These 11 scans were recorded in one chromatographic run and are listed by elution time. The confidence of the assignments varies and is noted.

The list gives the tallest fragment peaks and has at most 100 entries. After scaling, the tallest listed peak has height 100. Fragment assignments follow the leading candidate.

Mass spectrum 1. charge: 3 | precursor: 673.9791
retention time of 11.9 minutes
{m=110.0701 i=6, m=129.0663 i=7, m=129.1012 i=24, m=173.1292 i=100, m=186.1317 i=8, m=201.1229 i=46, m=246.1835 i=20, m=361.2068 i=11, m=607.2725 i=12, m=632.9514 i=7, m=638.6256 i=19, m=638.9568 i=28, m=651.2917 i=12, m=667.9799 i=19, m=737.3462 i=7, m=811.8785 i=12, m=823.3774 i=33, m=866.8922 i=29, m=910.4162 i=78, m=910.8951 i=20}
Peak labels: [(246.1835, "y2"), (361.2068, "y3"), (737.3462, "y13 2+"), (823.3774, "y15 2+"), (866.8922, "y16 2+"), (910.4162, "y17 2+"), (607.2725, "y17 3+"), (201.1229, "b2"), (129.1012, "y1-H2O"), (173.1292, "a2"), (667.9799, "precursor-H2O 3+"), (110.0701, "imm H")]
Possible peptides: {"SLSSGDTGE[+14.0157]C[+57.0215]TDKAHVDVK": "speculative", "SLSSGDTGEC[+57.0215]TD[+14.0157]KAHVDVK": "speculative", "SLSSGDTGEC[+57.0215]TDK[+14.0157]AHVDVK": "speculative"}
The fragments leave the site open.

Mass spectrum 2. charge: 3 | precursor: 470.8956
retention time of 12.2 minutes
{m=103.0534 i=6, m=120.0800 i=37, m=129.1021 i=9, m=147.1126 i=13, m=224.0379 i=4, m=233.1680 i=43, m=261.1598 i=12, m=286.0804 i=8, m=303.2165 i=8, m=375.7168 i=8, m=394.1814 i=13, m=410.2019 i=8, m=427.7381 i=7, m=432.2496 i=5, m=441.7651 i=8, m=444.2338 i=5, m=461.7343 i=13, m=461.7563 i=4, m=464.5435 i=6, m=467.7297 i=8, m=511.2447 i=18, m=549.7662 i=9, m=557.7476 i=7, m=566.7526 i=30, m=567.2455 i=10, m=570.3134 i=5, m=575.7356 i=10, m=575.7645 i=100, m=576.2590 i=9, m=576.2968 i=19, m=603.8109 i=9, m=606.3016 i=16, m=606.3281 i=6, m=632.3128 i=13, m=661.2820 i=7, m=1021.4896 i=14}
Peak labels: [(303.2165, "y2"), (432.2496, "y3"), (606.3016, "y4"), (467.7297, "y7 2+"), (1021.4896, "y8"), (511.2447, "y8 2+"), (575.7645, "y9 2+"), (632.3128, "y10 2+"), (261.1598, "b2"), (566.7526, "y9-H2O 2+"), (567.2455, "y9-NH3 2+"), (233.1680, "a2"), (120.0800, "imm F")]
Possible peptides: {"FIESDNVC[+71.0371]EKR": "good"}
Calculated monoisotopic mass: 1409.6609 Da
Share of listed intensity explained: 62%

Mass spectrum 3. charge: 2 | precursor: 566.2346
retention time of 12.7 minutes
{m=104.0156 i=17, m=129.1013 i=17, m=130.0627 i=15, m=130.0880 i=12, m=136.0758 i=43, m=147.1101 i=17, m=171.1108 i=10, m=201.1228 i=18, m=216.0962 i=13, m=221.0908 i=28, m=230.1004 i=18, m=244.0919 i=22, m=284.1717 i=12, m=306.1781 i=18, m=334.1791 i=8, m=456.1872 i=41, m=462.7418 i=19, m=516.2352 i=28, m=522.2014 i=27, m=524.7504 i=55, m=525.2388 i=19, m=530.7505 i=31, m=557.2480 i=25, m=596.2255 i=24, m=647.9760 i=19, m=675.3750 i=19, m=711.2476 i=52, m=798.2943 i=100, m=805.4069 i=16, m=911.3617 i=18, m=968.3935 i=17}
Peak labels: [(596.2255, "y4"), (711.2476, "y5"), (798.2943, "y6"), (911.3617, "y7"), (456.1872, "y7 2+"), (968.3935, "y8"), (221.0908, "b2"), (334.1791, "b3"), (306.1781, "a3"), (171.1108, "internal GL"), (201.1228, "internal LS"), (136.0758, "imm Y")]
Possible peptides: {"YGLSDC[+57.0215]C[+57.0215]SR[+14.0157]": "fair", "YGLSD[+14.0157]C[+57.0215]C[+57.0215]SR": "speculative"}
The fragments leave the site open.

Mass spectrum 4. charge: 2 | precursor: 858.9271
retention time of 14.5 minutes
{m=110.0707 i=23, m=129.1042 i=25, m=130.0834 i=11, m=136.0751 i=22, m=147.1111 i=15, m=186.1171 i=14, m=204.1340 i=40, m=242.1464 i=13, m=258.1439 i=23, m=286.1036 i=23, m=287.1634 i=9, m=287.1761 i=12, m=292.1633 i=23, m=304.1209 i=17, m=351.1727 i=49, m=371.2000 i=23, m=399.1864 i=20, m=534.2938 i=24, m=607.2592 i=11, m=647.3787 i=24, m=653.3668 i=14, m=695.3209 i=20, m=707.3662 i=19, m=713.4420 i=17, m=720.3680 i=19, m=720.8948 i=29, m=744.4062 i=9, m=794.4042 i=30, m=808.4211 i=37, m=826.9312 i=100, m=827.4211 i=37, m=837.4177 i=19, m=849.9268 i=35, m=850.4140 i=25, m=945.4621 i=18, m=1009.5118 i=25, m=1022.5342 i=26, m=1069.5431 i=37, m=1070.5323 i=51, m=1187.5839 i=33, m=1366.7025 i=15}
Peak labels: [(147.1111, "y1"), (204.1340, "y2"), (351.1727, "y3"), (695.3209, "y6"), (808.4211, "y7"), (945.4621, "y8"), (1187.5839, "y10"), (707.3662, "y12 2+"), (794.4042, "y14 2+"), (1022.5342, "b9"), (1366.7025, "b12"), (129.1042, "y1-H2O"), (744.4062, "y7-CH4SO"), (286.1036, "b3-H2O"), (399.1864, "b4-H2O"), (826.9312, "precursor-CH4SO 2+"), (849.9268, "precursor-H2O 2+"), (850.4140, "precursor-NH3 2+"), (110.0707, "imm H")]
Possible peptides: {"ESSLLNQHIC[+71.0371]AVM[+15.9949]GK": "fair"}

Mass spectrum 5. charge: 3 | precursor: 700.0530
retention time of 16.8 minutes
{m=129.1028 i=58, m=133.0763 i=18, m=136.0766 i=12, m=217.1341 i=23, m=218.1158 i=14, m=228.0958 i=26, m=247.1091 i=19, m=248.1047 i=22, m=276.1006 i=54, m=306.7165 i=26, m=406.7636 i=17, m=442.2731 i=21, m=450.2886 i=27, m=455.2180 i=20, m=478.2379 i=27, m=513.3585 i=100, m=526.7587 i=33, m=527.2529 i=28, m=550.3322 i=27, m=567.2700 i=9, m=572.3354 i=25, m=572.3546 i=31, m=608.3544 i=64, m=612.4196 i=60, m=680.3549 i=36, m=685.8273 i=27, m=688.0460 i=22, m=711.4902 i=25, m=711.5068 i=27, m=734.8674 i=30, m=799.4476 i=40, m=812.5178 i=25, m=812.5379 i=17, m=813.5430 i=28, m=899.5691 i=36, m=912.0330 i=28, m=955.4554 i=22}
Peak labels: [(513.3585, "y4"), (612.4196, "y5"), (306.7165, "y5 2+"), (711.4902, "y6"), (812.5379, "y7"), (406.7636, "y7 2+"), (899.5691, "y8"), (450.2886, "y8 2+"), (572.3546, "y10 2+"), (799.4476, "y14 2+"), (912.0330, "y16 2+"), (608.3544, "y16 3+"), (276.1006, "b2"), (955.4554, "b8"), (478.2379, "b8 2+"), (526.7587, "b9 2+"), (685.8273, "b12-NH3 2+"), (734.8674, "b13-H2O 2+"), (248.1047, "a2"), (455.2180, "internal PDEL")]
Possible peptides: {"TC[+71.0371]PKPDELPFSTVVPLKR": "fair"}

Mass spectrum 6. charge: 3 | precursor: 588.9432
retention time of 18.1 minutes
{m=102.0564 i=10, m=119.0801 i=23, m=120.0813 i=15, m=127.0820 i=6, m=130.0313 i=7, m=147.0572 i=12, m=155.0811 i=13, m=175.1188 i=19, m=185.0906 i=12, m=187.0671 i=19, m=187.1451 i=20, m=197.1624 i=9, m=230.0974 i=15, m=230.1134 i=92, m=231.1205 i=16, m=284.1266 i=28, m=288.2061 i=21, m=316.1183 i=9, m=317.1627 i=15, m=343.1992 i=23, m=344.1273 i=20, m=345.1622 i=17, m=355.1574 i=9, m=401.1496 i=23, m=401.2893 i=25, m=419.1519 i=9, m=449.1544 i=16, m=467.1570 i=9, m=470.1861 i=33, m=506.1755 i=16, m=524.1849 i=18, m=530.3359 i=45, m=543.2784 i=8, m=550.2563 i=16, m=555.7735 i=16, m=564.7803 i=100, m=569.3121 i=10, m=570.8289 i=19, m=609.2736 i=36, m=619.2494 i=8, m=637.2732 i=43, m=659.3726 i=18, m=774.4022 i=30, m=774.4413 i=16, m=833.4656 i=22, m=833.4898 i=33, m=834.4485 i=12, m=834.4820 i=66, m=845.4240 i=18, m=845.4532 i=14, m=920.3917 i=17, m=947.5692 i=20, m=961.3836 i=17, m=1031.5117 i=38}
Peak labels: [(175.1188, "y1"), (288.2061, "y2"), (401.2893, "y3"), (530.3359, "y4"), (659.3726, "y5"), (774.4022, "y6"), (845.4240, "y7"), (1031.5117, "y9"), (564.7803, "y10 2+"), (467.1570, "b3"), (524.1849, "b4"), (637.2732, "b5"), (920.3917, "b8"), (555.7735, "y10-H2O 2+"), (449.1544, "b3-H2O"), (506.1755, "b4-H2O"), (619.2494, "b5-H2O"), (609.2736, "a5"), (284.1266, "internal PGE"), (316.1183, "internal EAD"), (102.0564, "imm E")]
Possible peptides: {"E[+14.0157]YC[+57.0215]GIPGEADEELLR": "good"}
Calculated monoisotopic mass: 1763.8036 Da
Share of listed intensity explained: 45%

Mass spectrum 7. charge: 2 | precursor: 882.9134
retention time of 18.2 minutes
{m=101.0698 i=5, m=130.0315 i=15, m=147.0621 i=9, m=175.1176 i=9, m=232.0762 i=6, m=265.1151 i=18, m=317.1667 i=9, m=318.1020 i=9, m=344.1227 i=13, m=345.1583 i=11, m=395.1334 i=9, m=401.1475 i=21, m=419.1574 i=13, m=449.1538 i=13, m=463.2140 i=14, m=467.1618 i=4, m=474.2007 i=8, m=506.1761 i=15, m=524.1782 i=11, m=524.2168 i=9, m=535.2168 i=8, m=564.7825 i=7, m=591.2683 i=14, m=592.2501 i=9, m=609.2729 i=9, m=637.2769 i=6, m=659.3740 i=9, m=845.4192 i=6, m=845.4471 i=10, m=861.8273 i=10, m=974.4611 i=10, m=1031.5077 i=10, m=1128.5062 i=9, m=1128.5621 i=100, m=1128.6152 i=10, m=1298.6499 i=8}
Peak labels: [(175.1176, "y1"), (659.3740, "y5"), (845.4471, "y7"), (974.4611, "y8"), (1031.5077, "y9"), (1128.5621, "y10"), (564.7825, "y10 2+"), (1298.6499, "y12"), (467.1618, "b3"), (524.1782, "b4"), (637.2769, "b5"), (449.1538, "b3-H2O"), (506.1761, "b4-H2O"), (609.2729, "a5")]
Possible peptides: {"E[+14.0157]YC[+57.0215]GIPGEADEELLR": "good"}
Calculated monoisotopic mass: 1763.8036 Da
Share of listed intensity explained: 48%

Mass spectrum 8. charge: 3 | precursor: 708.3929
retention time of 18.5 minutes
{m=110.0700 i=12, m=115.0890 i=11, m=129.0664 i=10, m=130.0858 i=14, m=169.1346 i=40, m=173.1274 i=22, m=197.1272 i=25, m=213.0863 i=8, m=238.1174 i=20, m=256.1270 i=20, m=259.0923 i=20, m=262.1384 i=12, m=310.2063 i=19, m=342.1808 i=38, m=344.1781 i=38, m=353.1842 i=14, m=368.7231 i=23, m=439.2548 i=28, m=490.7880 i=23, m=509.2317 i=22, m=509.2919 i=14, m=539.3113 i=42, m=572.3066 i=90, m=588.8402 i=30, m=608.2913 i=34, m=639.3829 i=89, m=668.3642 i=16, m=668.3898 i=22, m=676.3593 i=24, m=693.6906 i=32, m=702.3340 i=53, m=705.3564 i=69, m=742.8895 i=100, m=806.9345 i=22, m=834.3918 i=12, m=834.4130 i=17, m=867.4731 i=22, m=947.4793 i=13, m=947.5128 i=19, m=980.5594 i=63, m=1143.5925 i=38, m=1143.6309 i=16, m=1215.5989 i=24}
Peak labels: [(509.2317, "y4"), (705.3564, "y6"), (353.1842, "y6 2+"), (834.4130, "y7"), (947.4793, "y8"), (1143.5925, "y10"), (572.3066, "y10 2+"), (742.8895, "y13 2+"), (639.3829, "b7"), (368.7231, "b8 2+"), (980.5594, "b10"), (490.7880, "b10 2+"), (539.3113, "b11 2+"), (588.8402, "b12 2+"), (130.0858, "y1-NH3"), (344.1781, "y6-H2O 2+"), (169.1346, "internal PV-CO"), (197.1272, "internal PV"), (238.1174, "internal PAS-H2O"), (256.1270, "internal PAS"), (342.1808, "internal PPF"), (439.2548, "internal PVLE")]
Possible peptides: {"KAAPASIPPFPVLEPVTSC[+71.0371]K": "tentative"}

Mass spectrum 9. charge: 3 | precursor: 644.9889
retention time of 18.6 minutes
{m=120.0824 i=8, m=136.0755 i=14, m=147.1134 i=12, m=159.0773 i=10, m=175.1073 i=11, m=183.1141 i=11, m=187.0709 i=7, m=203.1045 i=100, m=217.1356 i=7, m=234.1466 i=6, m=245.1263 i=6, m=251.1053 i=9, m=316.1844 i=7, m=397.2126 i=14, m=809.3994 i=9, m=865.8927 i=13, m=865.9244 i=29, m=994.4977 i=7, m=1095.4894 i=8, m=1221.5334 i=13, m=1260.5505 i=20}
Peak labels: [(203.1045, "y2"), (316.1844, "y3"), (159.0773, "b2"), (1260.5505, "b12"), (809.3994, "b15 2+"), (865.9244, "b16 2+"), (217.1356, "internal PF-CO"), (245.1263, "internal PF"), (120.0824, "imm F"), (136.0755, "imm Y")]
Possible peptides: {"SAE[+14.0157]C[+57.0215]PGPAQKGYPFILPS": "speculative", "SAEC[+57.0215]PGPAQK[+14.0157]GYPFILPS": "speculative"}
The fragments leave the site open.

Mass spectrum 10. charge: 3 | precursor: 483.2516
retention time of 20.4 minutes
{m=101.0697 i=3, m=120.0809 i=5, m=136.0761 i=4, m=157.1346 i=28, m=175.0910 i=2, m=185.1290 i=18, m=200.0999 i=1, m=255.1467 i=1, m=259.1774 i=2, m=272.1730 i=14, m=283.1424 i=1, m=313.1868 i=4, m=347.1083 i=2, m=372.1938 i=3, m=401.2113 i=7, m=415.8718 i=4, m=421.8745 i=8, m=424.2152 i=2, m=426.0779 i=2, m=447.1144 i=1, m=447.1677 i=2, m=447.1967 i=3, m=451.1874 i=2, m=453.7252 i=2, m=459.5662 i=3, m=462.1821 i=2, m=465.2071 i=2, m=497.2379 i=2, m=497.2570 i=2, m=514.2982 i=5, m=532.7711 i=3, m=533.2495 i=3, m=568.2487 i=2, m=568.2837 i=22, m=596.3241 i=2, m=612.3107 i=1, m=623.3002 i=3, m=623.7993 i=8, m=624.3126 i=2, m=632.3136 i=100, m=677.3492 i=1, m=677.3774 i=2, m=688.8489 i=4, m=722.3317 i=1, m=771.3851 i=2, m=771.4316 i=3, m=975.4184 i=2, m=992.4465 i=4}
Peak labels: none made
Possible peptides: no confident match

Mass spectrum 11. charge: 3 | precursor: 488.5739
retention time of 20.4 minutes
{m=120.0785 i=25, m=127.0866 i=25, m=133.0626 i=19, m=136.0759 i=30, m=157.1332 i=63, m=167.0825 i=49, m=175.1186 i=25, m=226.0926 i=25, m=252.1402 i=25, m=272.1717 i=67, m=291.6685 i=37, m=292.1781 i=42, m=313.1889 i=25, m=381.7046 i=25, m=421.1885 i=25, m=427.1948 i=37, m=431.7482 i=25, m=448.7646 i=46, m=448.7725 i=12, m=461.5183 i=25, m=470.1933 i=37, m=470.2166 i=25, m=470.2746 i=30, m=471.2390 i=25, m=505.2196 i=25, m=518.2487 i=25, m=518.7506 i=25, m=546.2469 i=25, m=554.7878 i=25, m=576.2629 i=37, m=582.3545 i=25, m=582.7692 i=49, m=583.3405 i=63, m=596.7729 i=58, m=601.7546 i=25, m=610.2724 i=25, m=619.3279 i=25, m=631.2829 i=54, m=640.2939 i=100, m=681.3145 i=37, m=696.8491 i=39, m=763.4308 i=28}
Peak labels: none made
Possible peptides: no peptide assigned

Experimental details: Enzyme used for proteolysis: trypsin. Fragment ions were generated by HCD.